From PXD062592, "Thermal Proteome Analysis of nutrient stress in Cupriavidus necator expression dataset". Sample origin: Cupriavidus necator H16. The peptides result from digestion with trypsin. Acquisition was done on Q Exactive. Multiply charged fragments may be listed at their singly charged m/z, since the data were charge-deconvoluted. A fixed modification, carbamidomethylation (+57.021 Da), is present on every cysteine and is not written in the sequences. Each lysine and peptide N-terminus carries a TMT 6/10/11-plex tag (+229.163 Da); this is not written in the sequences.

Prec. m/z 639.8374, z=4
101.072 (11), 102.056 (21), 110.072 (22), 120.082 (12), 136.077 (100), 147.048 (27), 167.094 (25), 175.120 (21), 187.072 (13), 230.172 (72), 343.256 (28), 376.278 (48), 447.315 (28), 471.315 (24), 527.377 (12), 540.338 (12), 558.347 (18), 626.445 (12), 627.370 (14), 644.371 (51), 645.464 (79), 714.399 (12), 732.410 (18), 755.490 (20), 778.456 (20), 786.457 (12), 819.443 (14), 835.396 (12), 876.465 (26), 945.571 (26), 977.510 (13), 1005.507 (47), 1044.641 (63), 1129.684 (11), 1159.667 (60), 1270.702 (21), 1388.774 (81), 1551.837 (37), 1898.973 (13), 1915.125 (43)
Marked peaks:
136.08: Imm-Y
1388.77: y10
645.46: y3
230.17: intact tag
1044.64: y7
1159.67: y8
644.37: y9++
376.28: y1
1005.51: b8
1551.84: y11
343.26: b1
945.57: y6
876.47: b7
471.32: b2
1270.70: y9-NH3
102.06: Imm-E
558.35: b3
732.41: b5
819.44: b6
627.37: b4-H2O
977.51: a8
187.07: internal-GE
540.34: b3-H2O
714.40: b5-H2O
101.07: Imm-Q
Candidate: LQSSSSGEYTQDVANDIRK - 0.99
Chemical formula: C102[13C]8H180N28[15N]2O39
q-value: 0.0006
Measured neutral mass: 2555.320 Da
Order not shown by the fragments: A14-D16, I17-R18